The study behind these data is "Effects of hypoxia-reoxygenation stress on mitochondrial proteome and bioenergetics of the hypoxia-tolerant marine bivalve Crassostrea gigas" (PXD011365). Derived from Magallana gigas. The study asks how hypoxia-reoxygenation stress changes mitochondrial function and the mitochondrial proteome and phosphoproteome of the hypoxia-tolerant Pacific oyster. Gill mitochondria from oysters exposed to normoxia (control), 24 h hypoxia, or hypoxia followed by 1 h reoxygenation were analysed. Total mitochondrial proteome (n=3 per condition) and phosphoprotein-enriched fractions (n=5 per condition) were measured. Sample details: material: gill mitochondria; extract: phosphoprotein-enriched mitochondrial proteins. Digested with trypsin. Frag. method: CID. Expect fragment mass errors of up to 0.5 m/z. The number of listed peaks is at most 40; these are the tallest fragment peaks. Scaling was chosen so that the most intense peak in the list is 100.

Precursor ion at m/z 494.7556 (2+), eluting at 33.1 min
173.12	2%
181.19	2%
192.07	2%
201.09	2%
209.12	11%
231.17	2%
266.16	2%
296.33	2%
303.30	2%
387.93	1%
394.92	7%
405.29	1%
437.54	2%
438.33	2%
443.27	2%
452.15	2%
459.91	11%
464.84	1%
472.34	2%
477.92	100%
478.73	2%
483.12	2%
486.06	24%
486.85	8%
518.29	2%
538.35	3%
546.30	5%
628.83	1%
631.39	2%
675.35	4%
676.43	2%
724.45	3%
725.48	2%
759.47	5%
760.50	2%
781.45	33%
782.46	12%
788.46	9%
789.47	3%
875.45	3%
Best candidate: ISLENEQR
Certainty: 0.99
Mods: none; Molecular formula: C40H69N13O16; Calculated monoisotopic mass: 987.4985 Da; Precursor mass error: -1.9 ppm; Matched intensity: 23%; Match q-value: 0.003; Order not shown by the fragments: N5-E6, Q7-R8
Annotation:
| m/z | ion |
|---|---|
| 486.06 | precursor-H2O^2 |
| 788.46 | y6 |
| 394.92 | y6^2 |
| 546.30 | y4 |
| 675.35 | y5 |
| 875.45 | y7 |
| 789.47 | y6 M+1 |
| 438.33 | y7^2 |
| 303.30 | y2 |
| 443.27 | b4 |
| 676.43 | y5 M+1 |